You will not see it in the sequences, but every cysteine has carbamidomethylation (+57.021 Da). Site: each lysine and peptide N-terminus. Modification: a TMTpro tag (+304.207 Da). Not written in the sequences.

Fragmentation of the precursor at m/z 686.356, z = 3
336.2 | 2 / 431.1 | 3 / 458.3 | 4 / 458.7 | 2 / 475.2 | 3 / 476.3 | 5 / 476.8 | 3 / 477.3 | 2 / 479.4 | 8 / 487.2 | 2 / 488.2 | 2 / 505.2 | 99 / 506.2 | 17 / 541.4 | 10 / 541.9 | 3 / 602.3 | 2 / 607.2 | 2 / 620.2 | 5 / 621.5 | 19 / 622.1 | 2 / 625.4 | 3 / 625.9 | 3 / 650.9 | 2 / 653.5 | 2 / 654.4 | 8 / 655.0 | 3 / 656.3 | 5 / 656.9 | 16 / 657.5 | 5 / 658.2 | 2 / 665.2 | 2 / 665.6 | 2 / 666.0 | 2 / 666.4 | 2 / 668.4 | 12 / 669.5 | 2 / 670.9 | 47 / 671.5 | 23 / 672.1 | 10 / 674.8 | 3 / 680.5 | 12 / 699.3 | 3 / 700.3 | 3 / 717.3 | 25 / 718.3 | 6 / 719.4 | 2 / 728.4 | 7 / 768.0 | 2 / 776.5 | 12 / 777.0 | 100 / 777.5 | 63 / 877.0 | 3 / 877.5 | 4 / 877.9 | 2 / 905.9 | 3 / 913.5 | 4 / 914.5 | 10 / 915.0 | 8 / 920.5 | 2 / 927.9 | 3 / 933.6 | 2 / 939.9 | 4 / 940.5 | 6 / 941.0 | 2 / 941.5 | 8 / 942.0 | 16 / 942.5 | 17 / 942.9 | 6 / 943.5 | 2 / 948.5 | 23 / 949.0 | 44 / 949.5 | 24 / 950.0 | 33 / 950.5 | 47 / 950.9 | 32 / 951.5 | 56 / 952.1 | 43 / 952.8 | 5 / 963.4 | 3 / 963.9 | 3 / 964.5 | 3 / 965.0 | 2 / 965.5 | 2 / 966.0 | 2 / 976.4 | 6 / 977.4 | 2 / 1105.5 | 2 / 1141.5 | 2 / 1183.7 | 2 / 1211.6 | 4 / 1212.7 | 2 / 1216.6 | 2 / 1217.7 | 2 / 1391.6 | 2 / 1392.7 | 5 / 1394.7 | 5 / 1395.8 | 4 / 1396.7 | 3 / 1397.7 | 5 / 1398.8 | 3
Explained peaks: 487.2: y4-18, 505.2: y4, 506.2: y4+i, 541.4: b5(2+), 602.3: y5-18, 620.2: y5, 621.5: b6(2+), 670.9: b7(2+), 680.5: parent-18(3+), 717.3: y6, 718.3: y6+i, 777.0: b9(2+), 877.5: b11(2+), 942.5: b12(2+), 952.8: b4, 976.4: y8, 977.4: y8+i, 1105.5: y9
Putative IDs:
- GTGKECVPN(+0.98)SNER [98%]
Bonds covered: 8 of 12 | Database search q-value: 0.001 | Protein's organism: Bos taurus | Residues whose order the peaks leave open: G1-K4, S10-N11

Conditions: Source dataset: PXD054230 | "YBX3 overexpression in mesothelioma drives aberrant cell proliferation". Species: Homo sapiens. The sample: material: cultured cells; mixed conditions: mesothelioma patient-derived cell lines 7T, 8T, 13T and healthy primary control cells. Digestion enzyme: trypsin. Which instrument and fragmentation? Orbitrap Fusion Lumos and CID. Fragment m/z values are accurate only to about 0.5.